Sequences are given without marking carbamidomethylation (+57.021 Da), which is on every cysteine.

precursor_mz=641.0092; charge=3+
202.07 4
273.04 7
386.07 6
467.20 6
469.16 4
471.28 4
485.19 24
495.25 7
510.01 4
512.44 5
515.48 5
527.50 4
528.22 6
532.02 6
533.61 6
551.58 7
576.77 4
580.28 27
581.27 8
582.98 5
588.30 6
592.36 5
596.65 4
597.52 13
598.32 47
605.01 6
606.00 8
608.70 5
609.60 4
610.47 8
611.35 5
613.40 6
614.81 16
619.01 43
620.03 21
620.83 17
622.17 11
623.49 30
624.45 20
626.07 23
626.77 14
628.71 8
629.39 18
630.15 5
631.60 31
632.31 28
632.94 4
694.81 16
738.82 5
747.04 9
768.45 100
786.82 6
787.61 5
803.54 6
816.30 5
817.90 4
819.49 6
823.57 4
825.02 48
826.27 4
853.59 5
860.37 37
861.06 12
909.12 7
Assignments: 819.49 -> y7, 532.02 -> y9²⁺ +SR, 588.30 -> y10²⁺ +I, 694.81 -> y12²⁺ +VN, 768.45 -> y13²⁺ +F, 825.02 -> y14²⁺ +I, 860.37 -> y15²⁺ +A, 202.07 -> b2 +NS, 273.04 -> b3 +A, 386.07 -> b4 +I, 632.31 -> b6 +FV, 580.28 -> b11²⁺, 823.57 -> b15²⁺
Putative peptide: NSAIFVNISRGK[Carbamyl]TVDEK
Match confidence: 0.80

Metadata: Sample: Bacillus subtilis subsp. subtilis str. 168. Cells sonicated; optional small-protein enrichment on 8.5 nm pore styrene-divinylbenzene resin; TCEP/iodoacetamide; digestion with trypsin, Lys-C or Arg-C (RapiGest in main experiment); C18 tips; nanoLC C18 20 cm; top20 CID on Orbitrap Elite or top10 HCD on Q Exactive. Peptides were generated by digestion with trypsin. Method used for fragmentation: CID. The fragment scans are low resolution (about ±0.5 m/z).